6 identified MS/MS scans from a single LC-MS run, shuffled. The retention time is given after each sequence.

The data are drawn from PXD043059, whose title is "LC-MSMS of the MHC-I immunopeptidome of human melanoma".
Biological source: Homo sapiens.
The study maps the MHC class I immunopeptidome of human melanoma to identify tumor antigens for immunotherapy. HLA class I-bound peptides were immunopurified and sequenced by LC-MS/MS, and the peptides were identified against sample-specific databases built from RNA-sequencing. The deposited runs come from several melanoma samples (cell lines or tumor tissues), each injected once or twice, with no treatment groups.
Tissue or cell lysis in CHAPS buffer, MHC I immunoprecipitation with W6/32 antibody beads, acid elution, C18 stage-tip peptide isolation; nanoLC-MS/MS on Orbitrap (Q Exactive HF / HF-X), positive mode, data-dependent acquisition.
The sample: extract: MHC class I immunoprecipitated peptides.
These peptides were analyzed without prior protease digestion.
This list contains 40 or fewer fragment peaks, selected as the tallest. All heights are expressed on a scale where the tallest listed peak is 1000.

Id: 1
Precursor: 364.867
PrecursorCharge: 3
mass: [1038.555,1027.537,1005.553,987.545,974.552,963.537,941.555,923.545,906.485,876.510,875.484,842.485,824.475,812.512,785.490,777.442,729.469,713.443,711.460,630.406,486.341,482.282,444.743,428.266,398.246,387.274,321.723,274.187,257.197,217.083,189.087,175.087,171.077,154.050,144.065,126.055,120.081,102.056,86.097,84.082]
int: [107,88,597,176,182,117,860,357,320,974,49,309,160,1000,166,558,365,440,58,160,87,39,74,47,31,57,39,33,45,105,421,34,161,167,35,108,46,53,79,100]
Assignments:
- y2 +RV, 274.187
- y3 +I, 387.274
- y4 +V, 486.341
- y5^2+ +R, 321.723
- y6 +S, 729.469
- y7 +M(+15.99), 876.510
- y8 +E, 1005.553
- b2 +SE, 217.083
- y6-18, 711.460
- y7-64, 812.512
- y8-64, 941.555
- y8-18, 987.545
- a2, 189.087
- imm L/I, 86.097
- imm E, 102.056
Best candidate: SEM(+15.99)SRVIRV, 99%
RT: 35.5 min

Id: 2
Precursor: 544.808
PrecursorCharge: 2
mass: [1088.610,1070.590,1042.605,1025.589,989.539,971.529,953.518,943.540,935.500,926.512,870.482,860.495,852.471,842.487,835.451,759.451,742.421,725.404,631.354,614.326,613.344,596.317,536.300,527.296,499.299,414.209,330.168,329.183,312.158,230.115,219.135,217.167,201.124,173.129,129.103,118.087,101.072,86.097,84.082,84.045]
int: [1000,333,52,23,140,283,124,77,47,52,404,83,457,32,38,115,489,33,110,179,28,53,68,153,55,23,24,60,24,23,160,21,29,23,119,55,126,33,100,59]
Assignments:
- y1 +V, 118.087
- y2 +T, 219.135
- b3 +REQ, 414.209
- b4 +L, 527.296
- b5 +S, 614.326
- b6 +K, 742.421
- b7 +Q, 870.482
- b8 +T, 971.529
- y2-18, 201.124
- y3-18, 329.183
- y3-17, 330.168
- b5-18, 596.317
- b6-17, 725.404
- b7-18, 852.471
- b8-18, 953.518
- a4, 499.299
- a7, 842.487
- a8, 943.540
- prec-17^2+, 536.300
- prec, 1088.610
- QT internal, 230.115
- imm E-18, 84.045
- imm K-17, 84.082
- imm L/I, 86.097
- imm Q, 101.072
Best candidate: REQLSKQTV, 99%
RT: 23.0 min

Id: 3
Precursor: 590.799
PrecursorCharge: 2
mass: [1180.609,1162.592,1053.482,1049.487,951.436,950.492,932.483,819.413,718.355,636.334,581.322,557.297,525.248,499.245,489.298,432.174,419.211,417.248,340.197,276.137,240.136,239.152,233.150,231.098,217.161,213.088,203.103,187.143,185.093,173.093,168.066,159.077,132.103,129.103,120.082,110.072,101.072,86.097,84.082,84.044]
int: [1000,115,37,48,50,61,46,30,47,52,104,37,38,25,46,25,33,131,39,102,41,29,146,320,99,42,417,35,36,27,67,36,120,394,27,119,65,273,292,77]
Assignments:
- y1 +I, 132.103
- y2 +T, 233.150
- y4 +KQ, 489.298
- y5 +M(+15.99), 636.334
- y8 +SNI, 950.492
- b2 +TE, 231.098
- b4 +SN, 432.174
- b9, 1049.487
- b9^2+, 525.248
- y8-18, 932.483
- b2-18, 213.088
- a2, 203.103
- imm E-18, 84.044
- imm K-17, 84.082
- imm L/I, 86.097
- imm Q, 101.072
Best candidate: TESNIM(+15.99)KQTI, 99%
RT: 35.6 min

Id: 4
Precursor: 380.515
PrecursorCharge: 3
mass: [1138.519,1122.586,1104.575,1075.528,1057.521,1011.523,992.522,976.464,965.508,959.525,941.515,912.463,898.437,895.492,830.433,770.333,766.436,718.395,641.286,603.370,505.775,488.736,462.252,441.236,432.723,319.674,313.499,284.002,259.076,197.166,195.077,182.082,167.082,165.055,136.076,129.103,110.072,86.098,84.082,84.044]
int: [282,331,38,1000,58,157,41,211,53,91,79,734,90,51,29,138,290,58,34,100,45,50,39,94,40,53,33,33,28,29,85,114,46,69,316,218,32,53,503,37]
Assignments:
- y1 +Y, 182.082
- y5^2+, 319.674
- y6 +K, 766.436
- y7^2+ +D, 441.236
- b2 +(-17.03)-QM(+15.99), 259.076
- y7-17^2+, 432.723
- b2-64, 195.077
- a1, 84.044
- imm K-17, 84.082
- imm Y, 136.076
Best candidate: (-17.03)-QM(+15.99)DKGRRSY, 99%
RT: 15.5 min

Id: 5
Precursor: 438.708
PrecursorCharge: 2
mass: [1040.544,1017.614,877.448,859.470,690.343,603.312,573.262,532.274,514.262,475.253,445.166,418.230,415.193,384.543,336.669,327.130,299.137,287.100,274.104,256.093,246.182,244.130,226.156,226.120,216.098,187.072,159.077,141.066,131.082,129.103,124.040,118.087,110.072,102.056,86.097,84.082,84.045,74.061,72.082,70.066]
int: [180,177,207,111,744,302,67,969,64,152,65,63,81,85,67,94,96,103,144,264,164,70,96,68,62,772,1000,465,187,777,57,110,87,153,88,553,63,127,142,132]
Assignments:
- y1 +V, 118.087
- y2 +K, 246.182
- y4 +GD, 418.230
- y5 +G, 475.253
- y6 +G, 532.274
- y7 +A, 603.312
- y8 +S, 690.343
- b2 +GE, 187.072
- b3 +S, 274.104
- y6-18, 514.262
- y8-18^2+, 336.669
- b3-18, 256.093
- b4-18, 327.130
- a2, 159.077
- SAG internal, 216.098
- DK internal, 244.130
- GGGD internal, 287.100
- imm V, 72.082
- imm E-18, 84.045
- imm K-17, 84.082
- imm E, 102.056
Best candidate: GESAGGGDKV, 99%
RT: 15.6 min

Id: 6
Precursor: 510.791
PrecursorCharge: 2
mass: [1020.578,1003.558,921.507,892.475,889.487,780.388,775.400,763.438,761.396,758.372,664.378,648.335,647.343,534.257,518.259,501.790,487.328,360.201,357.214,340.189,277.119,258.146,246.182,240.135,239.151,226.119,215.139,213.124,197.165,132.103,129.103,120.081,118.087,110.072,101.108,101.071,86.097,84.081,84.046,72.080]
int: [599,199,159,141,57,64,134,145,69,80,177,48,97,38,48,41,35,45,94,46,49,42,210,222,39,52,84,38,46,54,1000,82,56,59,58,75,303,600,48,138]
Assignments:
- y1 +V, 118.087
- y2 +K, 246.182
- y4 +LQ, 487.328
- y6 +FE, 763.438
- y7 +E, 892.475
- b2 +KE, 258.146
- b4 +FE, 534.257
- b5 +L, 647.343
- b6 +Q, 775.400
- y3-17, 357.214
- b2-18, 240.135
- b6-17, 758.372
- a1, 101.108
- prec-18^2+, 501.790
- prec, 1020.578
- imm V, 72.080
- imm E-18, 84.046
- imm K-17, 84.081
- imm L/I, 86.097
- imm Q, 101.071
- imm F, 120.081
Best candidate: KEFELQKV, 99%
RT: 45.5 min